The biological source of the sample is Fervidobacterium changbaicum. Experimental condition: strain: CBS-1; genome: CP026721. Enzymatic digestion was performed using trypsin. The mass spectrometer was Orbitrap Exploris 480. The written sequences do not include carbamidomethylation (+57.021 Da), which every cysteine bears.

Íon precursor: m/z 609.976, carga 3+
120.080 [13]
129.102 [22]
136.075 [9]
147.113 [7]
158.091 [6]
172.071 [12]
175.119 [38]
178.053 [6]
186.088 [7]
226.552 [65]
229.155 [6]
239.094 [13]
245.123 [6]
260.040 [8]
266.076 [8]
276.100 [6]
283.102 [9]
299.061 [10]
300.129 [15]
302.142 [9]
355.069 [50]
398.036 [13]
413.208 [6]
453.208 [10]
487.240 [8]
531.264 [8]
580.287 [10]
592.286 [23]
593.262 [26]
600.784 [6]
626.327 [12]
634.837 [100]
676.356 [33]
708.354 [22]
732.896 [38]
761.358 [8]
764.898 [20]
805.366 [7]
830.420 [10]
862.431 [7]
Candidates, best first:
1. NGQLM(+15.99)PVVGRENEVNR, probability 90%
Mods: oxidation on M5
Formula: C74H126N26O26S
Matched intensity: 46%
Bond coverage: 6 of 15
Organism: Fervidobacterium changbaicum
Neutral mass: 1826.906 Da
Order not fixed by the main ion series: N1-G2, P6-V8, G9-N15
Assigned peaks: 158.09 = y1-NH3; 172.07 = b2; 175.12 = y1; 283.10 = b3-NH3; 300.13 = b3; 413.21 = b4; 487.24 = y8²⁺; 626.33 = y11-NH3²⁺; 634.84 = y11²⁺; 676.36 = y12-CH4SO²⁺; 708.35 = y12²⁺; 732.90 = y13-CH4SO²⁺; 764.90 = y13²⁺